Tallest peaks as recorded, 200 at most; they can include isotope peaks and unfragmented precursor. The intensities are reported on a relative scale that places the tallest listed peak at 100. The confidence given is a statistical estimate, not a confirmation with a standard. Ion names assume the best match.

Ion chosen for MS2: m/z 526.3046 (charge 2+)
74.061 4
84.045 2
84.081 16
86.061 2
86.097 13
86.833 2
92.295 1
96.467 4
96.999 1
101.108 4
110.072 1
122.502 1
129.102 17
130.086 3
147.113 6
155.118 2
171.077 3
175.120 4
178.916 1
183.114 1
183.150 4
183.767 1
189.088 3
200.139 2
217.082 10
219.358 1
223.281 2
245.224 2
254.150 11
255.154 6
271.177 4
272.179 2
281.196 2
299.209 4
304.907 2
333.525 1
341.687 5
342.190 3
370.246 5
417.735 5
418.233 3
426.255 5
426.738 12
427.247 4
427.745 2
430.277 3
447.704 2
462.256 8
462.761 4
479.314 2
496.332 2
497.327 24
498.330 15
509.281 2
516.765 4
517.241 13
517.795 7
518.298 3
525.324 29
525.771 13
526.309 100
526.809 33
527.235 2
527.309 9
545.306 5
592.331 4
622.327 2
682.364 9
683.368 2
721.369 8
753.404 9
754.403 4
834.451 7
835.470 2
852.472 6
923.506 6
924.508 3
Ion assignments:
y1 +R 175.120
y4 +ALA 430.277
y5 +D 545.306
y6 +H 682.364
y6^2+ 341.687
y7 +A 753.404
y8 +V 852.472
y8^2+ 426.738
y9 +A 923.506
y9^2+ 462.256
b2 +KA 200.139
b3 +V 299.209
b4 +A 370.246
b6 +HD 622.327
y8-H2O 834.451
y8-H2O^2+ 417.735
b2-NH3 183.114
b3-H2O 281.196
a1 101.108
prec-NH3^2+ 517.795
prec^2+ 526.309
imm. K-NH3 84.081
imm. L/I 86.097
imm. H 110.072
y6^2+ iso1 342.190
y8-H2O^2+ iso1 418.233
y9^2+ iso1 462.761
prec-NH3^2+ iso1 518.298
prec^2+ iso1 526.809
prec^2+ iso2 527.309
y6 iso1 683.368
y7 iso1 754.403
y9 iso1 924.508
Best candidate: KAVAHDALAR
Certainty: firm
PTMs: none
Calculated monoisotopic mass: 1050.5934 Da
Explained intensity: 57%
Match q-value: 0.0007
Organism: Pristionchus pacificus
Residues whose order the peaks leave open: A7-A9

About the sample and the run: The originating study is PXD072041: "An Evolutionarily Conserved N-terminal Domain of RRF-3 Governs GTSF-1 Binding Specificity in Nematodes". Species in the dataset: Caenorhabditis briggsae and Pristionchus pacificus. Digestion enzyme: trypsin. For these measurements the instrument was Q Exactive Plus and fragmentation was done by HCD.